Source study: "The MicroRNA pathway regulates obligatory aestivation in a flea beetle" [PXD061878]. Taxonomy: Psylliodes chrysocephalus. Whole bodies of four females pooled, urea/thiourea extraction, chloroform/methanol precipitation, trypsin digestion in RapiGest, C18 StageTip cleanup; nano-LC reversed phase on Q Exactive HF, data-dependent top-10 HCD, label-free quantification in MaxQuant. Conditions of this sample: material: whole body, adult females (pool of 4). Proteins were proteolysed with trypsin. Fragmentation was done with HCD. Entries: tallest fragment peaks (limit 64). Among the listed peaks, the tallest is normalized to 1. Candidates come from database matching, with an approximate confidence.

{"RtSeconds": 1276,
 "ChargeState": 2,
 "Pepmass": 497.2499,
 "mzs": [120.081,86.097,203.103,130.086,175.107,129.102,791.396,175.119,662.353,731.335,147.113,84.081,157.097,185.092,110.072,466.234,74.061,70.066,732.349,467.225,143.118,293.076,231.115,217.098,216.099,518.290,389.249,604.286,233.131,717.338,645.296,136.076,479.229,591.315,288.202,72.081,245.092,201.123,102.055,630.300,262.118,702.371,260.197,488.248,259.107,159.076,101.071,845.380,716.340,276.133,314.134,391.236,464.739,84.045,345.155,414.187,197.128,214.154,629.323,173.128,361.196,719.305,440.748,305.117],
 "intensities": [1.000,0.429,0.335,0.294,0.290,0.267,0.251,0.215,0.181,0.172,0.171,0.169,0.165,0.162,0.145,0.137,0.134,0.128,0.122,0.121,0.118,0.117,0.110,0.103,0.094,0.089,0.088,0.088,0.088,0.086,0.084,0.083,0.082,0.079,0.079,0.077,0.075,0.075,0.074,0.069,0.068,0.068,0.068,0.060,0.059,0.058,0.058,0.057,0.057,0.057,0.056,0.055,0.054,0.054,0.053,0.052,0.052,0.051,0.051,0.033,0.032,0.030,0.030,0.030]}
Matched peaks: [(147.113, "y1 +K"), (260.197, "y2 +L"), (391.236, "y3 +M"), (591.315, "y5 +AE"), (662.353, "y6 +A"), (791.396, "y7 +E"), (203.103, "b2 +TT"), (129.102, "y1-H2O"), (130.086, "y1-NH3"), (185.092, "b2-H2O"), (314.134, "b3-H2O"), (74.061, "a1"), (175.107, "a2"), (488.248, "parent-H2O 2+"), (84.045, "immonium E-H2O"), (84.081, "immonium K-NH3"), (86.097, "immonium L/I"), (102.055, "immonium E")]
ID: TTEAAEMLK
Confidence in the match: 99%
Also possible: nothing close
Precursor mass error: +0.4 ppm | Explained intensity: 40% | Cleavages seen: 6 of 8 | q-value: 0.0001 | Protein: Galactokinase (PSYICH_LOCUS10399, A0A9P0GC15) | Location: 294-302 | Residues whose order the peaks leave open: A5-E6